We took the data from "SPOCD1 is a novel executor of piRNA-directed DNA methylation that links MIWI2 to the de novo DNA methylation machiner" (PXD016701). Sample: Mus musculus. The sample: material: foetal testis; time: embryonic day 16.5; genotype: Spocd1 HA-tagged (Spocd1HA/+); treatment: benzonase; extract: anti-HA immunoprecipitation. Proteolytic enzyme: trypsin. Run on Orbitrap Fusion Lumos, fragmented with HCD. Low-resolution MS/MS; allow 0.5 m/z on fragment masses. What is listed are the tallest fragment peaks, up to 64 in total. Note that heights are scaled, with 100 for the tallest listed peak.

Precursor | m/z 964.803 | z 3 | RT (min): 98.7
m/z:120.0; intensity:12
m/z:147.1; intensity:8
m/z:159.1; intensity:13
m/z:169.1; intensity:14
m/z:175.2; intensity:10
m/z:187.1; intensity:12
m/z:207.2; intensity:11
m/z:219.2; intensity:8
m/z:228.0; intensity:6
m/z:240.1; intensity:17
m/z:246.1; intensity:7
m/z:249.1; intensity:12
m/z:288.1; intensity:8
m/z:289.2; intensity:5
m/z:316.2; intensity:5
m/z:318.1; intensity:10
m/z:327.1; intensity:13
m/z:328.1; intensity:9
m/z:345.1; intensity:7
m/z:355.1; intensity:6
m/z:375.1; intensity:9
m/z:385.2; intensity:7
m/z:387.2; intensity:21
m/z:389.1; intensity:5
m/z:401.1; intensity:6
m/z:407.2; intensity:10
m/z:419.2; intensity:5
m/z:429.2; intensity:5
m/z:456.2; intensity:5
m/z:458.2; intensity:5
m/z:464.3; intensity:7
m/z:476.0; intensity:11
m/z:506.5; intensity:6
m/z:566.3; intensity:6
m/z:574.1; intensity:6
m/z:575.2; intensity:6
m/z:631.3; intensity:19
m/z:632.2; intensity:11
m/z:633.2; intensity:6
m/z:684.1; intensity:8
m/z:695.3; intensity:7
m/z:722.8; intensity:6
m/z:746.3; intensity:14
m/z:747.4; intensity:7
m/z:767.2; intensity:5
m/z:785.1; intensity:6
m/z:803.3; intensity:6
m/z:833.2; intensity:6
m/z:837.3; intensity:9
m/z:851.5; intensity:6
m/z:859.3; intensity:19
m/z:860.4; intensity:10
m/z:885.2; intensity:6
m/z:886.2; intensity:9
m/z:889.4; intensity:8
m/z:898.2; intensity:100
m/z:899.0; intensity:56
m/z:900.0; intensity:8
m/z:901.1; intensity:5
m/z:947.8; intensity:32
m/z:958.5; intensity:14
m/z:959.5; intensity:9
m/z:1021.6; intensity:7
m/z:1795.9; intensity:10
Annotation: [(175.2, "y1 +R"), (288.1, "y2 +L"), (387.2, "y3 +V"), (631.3, "y5 +ED"), (316.2, "y5 2+"), (746.3, "y6 +D"), (859.3, "y7 +I"), (958.5, "y8 +V"), (684.1, "y12 2+"), (785.1, "y14 2+ +TT"), (898.2, "y16 2+ +PE"), (947.8, "y17 2+ +V"), (187.1, "b2 +VS"), (345.1, "b4 +AS"), (169.1, "b2-H2O"), (240.1, "b3-H2O"), (327.1, "b4-H2O"), (575.2, "b6-H2O"), (159.1, "a2"), (464.3, "a5"), (889.4, "y16-NH3 2+ or y16-H2O 2+"), (120.0, "F immonium"), (747.4, "y6 isotope"), (860.4, "y7 isotope"), (959.5, "y8 isotope")]
Peptide: VSASFTSTAM[Oxidation]VPETTHEAAVIDEDVLR
Match confidence: firm, 99%
Other contenders: none
Modified residues: oxidation on M10; Taxon: Mus musculus; Residues the ladder does not order: V1-S2, A3-S4, F5-M10, P12-E13, H16-A19, E23-D24